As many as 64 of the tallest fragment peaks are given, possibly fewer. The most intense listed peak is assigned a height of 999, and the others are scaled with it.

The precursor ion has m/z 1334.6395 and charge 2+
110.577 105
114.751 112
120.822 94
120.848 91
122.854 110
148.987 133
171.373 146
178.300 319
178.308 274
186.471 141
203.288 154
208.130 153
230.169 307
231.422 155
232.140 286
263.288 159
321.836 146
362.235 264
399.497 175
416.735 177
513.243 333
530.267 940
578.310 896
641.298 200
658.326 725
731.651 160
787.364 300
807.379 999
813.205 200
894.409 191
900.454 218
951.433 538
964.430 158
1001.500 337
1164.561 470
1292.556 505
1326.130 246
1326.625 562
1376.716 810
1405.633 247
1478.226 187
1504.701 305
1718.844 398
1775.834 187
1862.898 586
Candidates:
1) (tmtpro)-GTDNDSGPEDLVYTIEQPSNGR: firm
Monoisotopic mass: 2667.2585 Da
Precursor mass error: +2.2 ppm
Explained intensity: 66%
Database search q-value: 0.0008
Protein: Chondroitin sulfate proteoglycan 4 (Cspg4, Q8VHY0)
Location: 1504-1525
Organism: Mus musculus
Observed mass: 2667.264 Da
Fragment matches:
110.577 105 ?
114.751 112 ?
120.822 94 ?
120.848 91 ?
122.854 110 ?
148.987 133 ?
171.373 146 ?
178.300 319 ?
178.308 274 ?
186.471 141 ?
203.288 154 ?
208.130 153 ?
230.169 307 ?
231.422 155 ?
232.140 286 y2
263.288 159 ?
321.836 146 ?
362.235 264 b1
399.497 175 ?
416.735 177 ?
513.243 333 y5-NH3
530.267 940 y5
578.310 896 b3
641.298 200 y6-NH3
658.326 725 y6
731.651 160 ?
787.364 300 y7
807.379 999 b5
813.205 200 ?
894.409 191 b6
900.454 218 y8
951.433 538 b7
964.430 158 ?
1001.500 337 y9
1164.561 470 y10
1292.556 505 b10
1326.130 246 precursor-NH3++
1326.625 562 precursor-NH3++ iso1
1376.716 810 y12
1405.633 247 b11
1478.226 187 ?
1504.701 305 b12
1718.844 398 ?
1775.834 187 ?
1862.898 586 ?

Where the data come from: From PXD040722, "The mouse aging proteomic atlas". Sample from Mus musculus. Conditions of this sample: strain: C57BL/6J; genotype: wild type; mixed in run: ages 6, 15, 24 and 30 months. The proteins underwent trypsin digestion. Instrument | Orbitrap Fusion Lumos.